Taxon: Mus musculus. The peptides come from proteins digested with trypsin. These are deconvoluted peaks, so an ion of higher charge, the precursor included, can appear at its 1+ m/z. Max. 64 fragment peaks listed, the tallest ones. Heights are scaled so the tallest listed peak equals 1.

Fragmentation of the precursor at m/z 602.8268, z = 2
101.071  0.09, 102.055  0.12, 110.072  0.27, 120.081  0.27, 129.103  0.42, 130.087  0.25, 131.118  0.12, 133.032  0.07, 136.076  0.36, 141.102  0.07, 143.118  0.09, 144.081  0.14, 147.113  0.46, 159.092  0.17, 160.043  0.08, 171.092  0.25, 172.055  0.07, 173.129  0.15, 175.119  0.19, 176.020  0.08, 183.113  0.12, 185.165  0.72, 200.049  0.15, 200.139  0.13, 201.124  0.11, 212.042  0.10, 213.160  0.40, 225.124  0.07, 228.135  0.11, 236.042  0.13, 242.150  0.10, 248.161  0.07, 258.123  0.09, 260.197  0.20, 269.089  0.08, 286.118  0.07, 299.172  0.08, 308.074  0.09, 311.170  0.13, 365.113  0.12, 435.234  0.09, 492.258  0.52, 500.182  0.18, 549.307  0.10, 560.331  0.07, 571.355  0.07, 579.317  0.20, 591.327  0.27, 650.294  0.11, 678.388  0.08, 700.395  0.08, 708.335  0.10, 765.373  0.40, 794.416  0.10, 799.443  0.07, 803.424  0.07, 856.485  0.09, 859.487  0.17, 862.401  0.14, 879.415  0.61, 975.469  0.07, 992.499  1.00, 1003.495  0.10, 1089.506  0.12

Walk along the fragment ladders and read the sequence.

Precursor at m/z 602.8268 and 2+, hence neutral mass 1203.639 Da.

The y series is read from the C-terminus and starts from water plus a proton (19.018):
y1 175.119: +156.101 = R
y3 435.234: +260.115 = a gap consistent with L/I + M(+15.99), or P + Y
y4 492.258: +57.024 = G
y5 591.327: +99.069 = V
y? 765.373: +174.046 = tentatively S + S
y? 879.415: +114.042 = N
y? 992.499: +113.084 = L/I
Between the last y ion and the whole peptide (MH+): 212.15 = a gap consistent with L/I + V

The steps fix [212.15 Da]LN[174.046 Da]VG[260.115 Da]R, where a mass stands for residues that they leave open. Leu and Ile weigh the same, so both are written L.

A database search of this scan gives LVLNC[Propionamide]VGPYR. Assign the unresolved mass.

LV weighs 212.152, for the gap of 212.15.
C[Propionamide] weighs 174.046, for the gap of 174.046.
PY weighs 260.116, for the gap of 260.115.
Total: 1203.643 Da calculated, 1203.639 Da from the precursor.

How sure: highly likely
Assigned peaks:
- 175.119: y1
- 435.234: y3
- 492.258: y4
- 591.327: y5
- 765.373: y6
- 879.415: y7
- 992.499: y8
- 213.160: b2
- 975.469: y8-NH3
- 185.165: a2
- 200.139: int(LN-CO)
- 228.135: int(LN)
- 136.076: immonium Y